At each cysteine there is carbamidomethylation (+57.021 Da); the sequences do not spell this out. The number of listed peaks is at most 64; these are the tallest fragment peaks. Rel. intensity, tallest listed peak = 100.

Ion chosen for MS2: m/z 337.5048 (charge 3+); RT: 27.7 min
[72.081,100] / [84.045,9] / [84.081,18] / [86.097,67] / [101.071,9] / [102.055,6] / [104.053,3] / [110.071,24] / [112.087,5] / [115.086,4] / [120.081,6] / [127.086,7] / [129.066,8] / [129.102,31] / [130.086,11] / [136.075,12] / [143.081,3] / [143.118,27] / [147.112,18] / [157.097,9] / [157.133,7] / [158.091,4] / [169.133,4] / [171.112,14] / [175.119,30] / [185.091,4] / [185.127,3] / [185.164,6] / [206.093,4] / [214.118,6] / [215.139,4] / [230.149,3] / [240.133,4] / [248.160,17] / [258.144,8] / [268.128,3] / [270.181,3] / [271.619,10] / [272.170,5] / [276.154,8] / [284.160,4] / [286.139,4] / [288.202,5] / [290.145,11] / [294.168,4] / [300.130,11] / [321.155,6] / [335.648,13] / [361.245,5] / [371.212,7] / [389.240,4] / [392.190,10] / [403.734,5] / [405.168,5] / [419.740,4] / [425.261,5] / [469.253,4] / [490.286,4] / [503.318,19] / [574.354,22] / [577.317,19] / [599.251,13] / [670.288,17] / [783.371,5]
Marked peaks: 72.081 = imm V | 86.097 = imm L/I | 129.102 = int. GV-CO | 175.119 = y1 | 110.071 = imm H | 670.288 = y6 | 599.251 = y5 | 335.648 = y6²⁺ | 290.145 = y2 | 300.130 = y5²⁺ | 271.619 = y4²⁺ | 392.190 = y7²⁺ | 157.097 = int. GV | 101.071 = a2 | 129.066 = b2 | 157.133 = int. LA-CO | 405.168 = y3 | 112.087 = imm R-NH3 | 783.371 = y7 | 158.091 = y1-NH3 | 185.127 = int. LA | 270.181 = int. GVL
Suggested sequence: AGVLAGHDN[+0.9840]R [0.99]
Modifications: deamidation on N9
Molecular formula: C41H67N15O15
Theoretical neutral mass: 1009.4941 Da
Precursor error: -1.5 ppm
Backbone bonds with an ion: 8 of 9
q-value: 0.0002
Neutral mass: 1009.493 Da

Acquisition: Sample species: Mus musculus. Conditions of this sample: genotype: wild type. Proteolysis was carried out with trypsin. MS2 spectra: HCD, acquired on Q Exactive Plus.